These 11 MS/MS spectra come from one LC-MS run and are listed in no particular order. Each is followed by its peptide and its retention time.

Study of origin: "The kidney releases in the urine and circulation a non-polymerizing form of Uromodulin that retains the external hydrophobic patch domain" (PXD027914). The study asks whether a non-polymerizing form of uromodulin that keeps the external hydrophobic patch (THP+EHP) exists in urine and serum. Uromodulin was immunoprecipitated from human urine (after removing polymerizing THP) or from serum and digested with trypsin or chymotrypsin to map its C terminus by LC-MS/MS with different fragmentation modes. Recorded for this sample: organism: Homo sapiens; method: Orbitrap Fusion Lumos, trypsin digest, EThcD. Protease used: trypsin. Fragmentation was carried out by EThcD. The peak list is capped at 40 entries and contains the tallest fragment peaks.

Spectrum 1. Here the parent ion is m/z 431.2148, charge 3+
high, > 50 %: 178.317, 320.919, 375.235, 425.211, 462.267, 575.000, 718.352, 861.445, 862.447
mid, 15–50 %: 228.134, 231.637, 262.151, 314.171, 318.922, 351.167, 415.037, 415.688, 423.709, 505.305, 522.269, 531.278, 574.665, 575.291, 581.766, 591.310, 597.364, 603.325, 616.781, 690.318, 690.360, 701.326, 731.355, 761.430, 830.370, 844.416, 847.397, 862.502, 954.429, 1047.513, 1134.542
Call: LHATYDESISR
Confidence in the match: 99%
Fragment ions: 262.151 [y2], 375.235 [y3], 462.267 [y4], 231.637 [y4^2+], 591.310 [y5], 575.291 [z5], 690.318 [z6], 954.429 [z8], 581.766 [z10^2+], 701.326 [b6], 351.167 [b6^2+], 830.370 [b7], 415.688 [b7^2+], 603.325 [c5], 718.352 [c6], 847.397 [c7], 1047.513 [c9], 1134.542 [c10], 425.211 [precursor-18^3+]
Eluted at 23.9 min

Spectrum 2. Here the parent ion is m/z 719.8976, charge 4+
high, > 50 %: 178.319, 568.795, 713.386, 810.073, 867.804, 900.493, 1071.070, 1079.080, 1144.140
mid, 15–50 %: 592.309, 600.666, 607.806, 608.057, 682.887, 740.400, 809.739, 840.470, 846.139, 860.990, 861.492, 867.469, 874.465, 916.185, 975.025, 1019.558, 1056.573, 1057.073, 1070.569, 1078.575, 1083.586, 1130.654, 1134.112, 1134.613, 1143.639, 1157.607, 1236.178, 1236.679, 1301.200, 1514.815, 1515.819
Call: IFEANKPLLSHPDKIYPGQTLRIPE
Confidence in the match: 99%
Fragment ions: 840.470 [z7], 1157.607 [z10], 874.465 [z15^2+], 1143.639 [z20^2+], 1236.178 [z22^2+], 867.469 [z23^3+], 592.309 [c5], 1130.654 [c10], 682.887 [c12^2+], 740.400 [c13^2+], 860.990 [c15^2+], 1019.558 [c18^2+], 1083.586 [c19^2+], 1134.112 [c20^2+], 846.139 [c22^3+], 916.185 [c24^3+], 1079.080 [y19-17^2+], 1514.815 [z13+1], 861.492 [c15^2+ isotope], 867.804 [z23^3+ isotope], 1134.613 [c20^2+ isotope], 1144.140 [z20^2+ isotope], 1236.679 [z22^2+ isotope], 1515.819 [z13+1 isotope]
Eluted at 93.5 min

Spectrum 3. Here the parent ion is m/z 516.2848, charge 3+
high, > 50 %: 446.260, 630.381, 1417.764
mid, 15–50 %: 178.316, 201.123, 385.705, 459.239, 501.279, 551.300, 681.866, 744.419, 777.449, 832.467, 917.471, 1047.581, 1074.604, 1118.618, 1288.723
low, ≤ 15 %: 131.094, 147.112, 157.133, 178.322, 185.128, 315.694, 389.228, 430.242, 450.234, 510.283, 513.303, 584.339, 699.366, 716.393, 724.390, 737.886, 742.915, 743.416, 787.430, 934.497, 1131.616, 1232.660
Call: ALNTLADAFLAGIEK
Confidence in the match: 90%
Fragment ions: 147.112 [y1], 446.260 [y4], 630.381 [y6], 315.694 [y6^2+], 777.449 [y7], 389.228 [y7^2+], 681.866 [y13^2+], 131.094 [z1], 430.242 [z4], 501.279 [z5], 832.467 [z8], 1131.616 [z11], 1232.660 [z12], 185.128 [b2], 513.303 [b5], 584.339 [b6], 699.366 [b7], 917.471 [b9], 716.393 [c7], 787.430 [c8], 934.497 [c9], 1047.581 [c10], 1118.618 [c11], 1288.723 [c13], 1417.764 [c14], 157.133 [a2], 510.283 [precursor-18^3+]
Eluted at 147.4 min

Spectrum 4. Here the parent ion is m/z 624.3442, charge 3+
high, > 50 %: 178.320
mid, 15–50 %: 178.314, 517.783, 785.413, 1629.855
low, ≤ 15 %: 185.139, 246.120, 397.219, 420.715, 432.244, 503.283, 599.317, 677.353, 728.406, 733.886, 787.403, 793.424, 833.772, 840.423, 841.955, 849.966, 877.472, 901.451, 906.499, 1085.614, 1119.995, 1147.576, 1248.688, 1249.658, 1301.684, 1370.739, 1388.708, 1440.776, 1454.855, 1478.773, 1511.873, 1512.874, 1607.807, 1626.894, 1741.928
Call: TAIEAAVVALEAAVKGDDK
Confidence in the match: 99%
Fragment ions: 793.424 [y16^2+], 849.966 [y17^2+], 246.120 [z2], 787.403 [z8], 1440.776 [z15], 785.413 [z16^2+], 841.955 [z17^2+], 877.472 [z18^2+], 432.244 [c4], 503.283 [c5], 1085.614 [c11], 1454.855 [c15], 1511.873 [c16], 1626.894 [c17], 1741.928 [c18], 1370.739 [z14+1], 1512.874 [c16 isotope]
Eluted at 142.6 min

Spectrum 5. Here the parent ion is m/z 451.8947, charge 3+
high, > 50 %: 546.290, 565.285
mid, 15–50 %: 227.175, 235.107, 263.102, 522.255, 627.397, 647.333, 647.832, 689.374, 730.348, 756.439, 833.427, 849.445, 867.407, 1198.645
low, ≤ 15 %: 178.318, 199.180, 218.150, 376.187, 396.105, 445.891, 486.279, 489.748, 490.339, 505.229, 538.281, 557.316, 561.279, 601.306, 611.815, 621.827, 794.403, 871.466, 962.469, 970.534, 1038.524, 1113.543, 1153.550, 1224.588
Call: DFLESGKFPDAK
Confidence in the match: 99%
Fragment ions: 218.150 [y2], 849.445 [y8], 489.748 [y9^2+], 546.290 [y10^2+], 561.279 [z5], 689.374 [z6], 833.427 [z8], 962.469 [z9], 538.281 [z10^2+], 611.815 [z11^2+], 263.102 [b2], 376.187 [b3], 505.229 [b4], 522.255 [c4], 794.403 [c7], 1038.524 [c9], 1153.550 [c10], 1224.588 [c11], 235.107 [a2], 445.891 [precursor-18^3+]
Eluted at 63.4 min

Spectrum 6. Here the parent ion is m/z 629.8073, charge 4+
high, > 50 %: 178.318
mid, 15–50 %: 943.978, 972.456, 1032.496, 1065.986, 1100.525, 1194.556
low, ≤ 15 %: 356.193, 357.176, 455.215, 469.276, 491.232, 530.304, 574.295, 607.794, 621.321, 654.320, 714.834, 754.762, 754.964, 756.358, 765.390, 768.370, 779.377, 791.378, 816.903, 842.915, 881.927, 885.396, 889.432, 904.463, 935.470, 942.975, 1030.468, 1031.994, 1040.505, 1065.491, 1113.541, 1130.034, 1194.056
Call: WNHGPFEIPADIYAEWDAKEK
Confidence in the match: 90%
Fragment ions: 768.370 [y13^2+], 574.295 [z5], 816.903 [z14^2+], 1031.994 [z18^2+], 1100.525 [z19^2+], 491.232 [b8^2+], 455.215 [c3], 756.358 [c6], 885.396 [c7], 779.377 [c13^2+], 972.456 [c16^2+], 1065.491 [c18^2+], 1194.056 [c20^2+]
Eluted at 123.1 min

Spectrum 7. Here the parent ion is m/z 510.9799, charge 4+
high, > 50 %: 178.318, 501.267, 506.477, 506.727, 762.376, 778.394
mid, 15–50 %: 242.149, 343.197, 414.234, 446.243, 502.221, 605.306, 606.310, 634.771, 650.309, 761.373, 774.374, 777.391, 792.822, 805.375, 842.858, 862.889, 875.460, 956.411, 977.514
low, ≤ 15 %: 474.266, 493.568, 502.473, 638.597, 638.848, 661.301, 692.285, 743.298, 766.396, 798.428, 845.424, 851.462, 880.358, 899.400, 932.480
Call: EGNDFYHEMKDSNVLDK
Confidence in the match: 99%
Fragment ions: 493.568 [y12^3+], 774.374 [z7], 650.309 [z11^2+], 805.375 [z13^2+], 862.889 [z14^2+], 743.298 [c6], 880.358 [c7], 634.771 [c10^2+], 692.285 [c11^2+], 792.822 [c13^2+], 956.411 [c16^2+], 506.477 [precursor-18^4+], 506.727 [precursor-17^4+]
Probable co-eluting peptide: AGLTAMDALR, charge 2, m/z 509.77; its peaks: 242.149 [b3], 343.197 [b4], 414.234 [b5], 474.266 [y4], 605.306 [y5], 777.391 [y7]
Eluted at 61.4 min

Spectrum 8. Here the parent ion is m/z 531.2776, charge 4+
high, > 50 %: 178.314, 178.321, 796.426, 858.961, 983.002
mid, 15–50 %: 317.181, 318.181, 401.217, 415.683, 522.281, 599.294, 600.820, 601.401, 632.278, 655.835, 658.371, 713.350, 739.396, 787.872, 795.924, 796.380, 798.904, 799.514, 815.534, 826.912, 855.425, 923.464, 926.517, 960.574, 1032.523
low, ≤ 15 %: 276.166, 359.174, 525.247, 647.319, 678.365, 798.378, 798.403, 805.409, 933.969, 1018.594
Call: LGEC[+57.0215]GIYLHHIDLGGGVGVR
Confidence in the match: 99%
Fragment ions: 926.517 [z10], 600.820 [z12^2+], 317.181 [c3], 647.319 [c6], 923.464 [c8], 599.294 [c10^2+], 655.835 [c11^2+], 713.350 [c12^2+], 798.403 [c14^2+], 826.912 [c15^2+], 855.425 [c16^2+], 983.002 [c19^2+], 798.904 [c14^2+ isotope]
Eluted at 85.2 min

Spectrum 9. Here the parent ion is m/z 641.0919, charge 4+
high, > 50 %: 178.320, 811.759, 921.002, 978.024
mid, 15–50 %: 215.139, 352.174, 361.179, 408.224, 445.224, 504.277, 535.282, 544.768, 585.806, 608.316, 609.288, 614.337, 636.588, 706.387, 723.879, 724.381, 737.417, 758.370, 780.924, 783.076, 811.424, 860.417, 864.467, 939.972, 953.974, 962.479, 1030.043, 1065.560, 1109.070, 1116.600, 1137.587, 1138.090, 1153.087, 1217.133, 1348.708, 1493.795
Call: LTGSGASFPAPIYLTWFKDFSKK
Confidence in the match: 99%
Fragment ions: 921.002 [y15^2+], 614.337 [y15^3+], 783.076 [y21^3+], 608.316 [z5], 535.282 [z8^2+], 585.806 [z9^2+], 723.879 [z11^2+], 864.467 [z14^2+], 1030.043 [z17^2+], 1065.560 [z18^2+], 1137.587 [z20^2+], 215.139 [b2], 504.277 [c6], 1116.600 [c12], 1493.795 [c15], 978.024 [c18^2+], 1109.070 [c20^2+], 811.424 [c22^3+], 737.417 [z6+1], 636.588 [precursor-18^4+], 724.381 [z11^2+ isotope], 1138.090 [z20^2+ isotope]
Eluted at 139.6 min

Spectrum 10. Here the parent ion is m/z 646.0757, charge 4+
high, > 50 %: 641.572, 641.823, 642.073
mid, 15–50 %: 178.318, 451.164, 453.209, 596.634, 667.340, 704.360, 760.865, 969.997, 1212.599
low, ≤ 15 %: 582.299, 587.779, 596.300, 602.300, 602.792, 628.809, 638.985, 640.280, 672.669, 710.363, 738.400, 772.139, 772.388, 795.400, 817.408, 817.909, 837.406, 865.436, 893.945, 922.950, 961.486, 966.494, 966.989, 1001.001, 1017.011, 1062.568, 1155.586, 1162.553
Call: AINHERDQQFTYLGLQTLYDR
Confidence in the match: 99%
Fragment ions: 453.209 [y3], 667.340 [y5], 795.400 [y6], 1062.568 [z9], 865.436 [z14^2+], 922.950 [z15^2+], 1001.001 [z16^2+], 837.406 [b14^2+], 893.945 [b15^2+], 596.300 [b15^3+], 638.985 [b16^3+], 672.669 [b17^3+], 710.363 [b18^3+], 582.299 [c5], 738.400 [c6], 628.809 [c10^2+], 760.865 [c12^2+], 817.408 [c13^2+], 966.494 [c16^2+], 1017.011 [c17^2+], 1212.599 [c20^2+], 641.572 [precursor-18^4+], 641.823 [precursor-17^4+], 596.634 [b15^3+ isotope], 642.073 [precursor-17^4+ isotope], 817.909 [c13^2+ isotope], 966.989 [c16^2+ isotope]
Eluted at 92.1 min

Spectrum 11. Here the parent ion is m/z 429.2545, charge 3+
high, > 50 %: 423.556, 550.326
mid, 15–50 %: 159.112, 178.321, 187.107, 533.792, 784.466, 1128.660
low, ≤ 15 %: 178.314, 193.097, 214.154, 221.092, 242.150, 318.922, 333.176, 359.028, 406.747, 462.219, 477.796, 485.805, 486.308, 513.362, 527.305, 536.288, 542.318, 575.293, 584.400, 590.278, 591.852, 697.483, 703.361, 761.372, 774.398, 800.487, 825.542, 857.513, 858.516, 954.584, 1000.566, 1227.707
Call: SVEEQLALIKR
Confidence in the match: 99%
Fragment ions: 485.805 [y8^2+], 550.326 [y9^2+], 513.362 [z4], 584.400 [z5], 697.483 [z6], 825.542 [z7], 954.584 [z8], 477.796 [z8^2+], 542.318 [z9^2+], 591.852 [z10^2+], 187.107 [b2], 333.176 [c3], 462.219 [c4], 590.278 [c5], 703.361 [c6], 774.398 [c7], 1000.566 [c9], 1128.660 [c10], 159.112 [a2], 214.154 [internal QL-28], 242.150 [internal QL], 486.308 [y8^2+ isotope]
Eluted at 56.3 min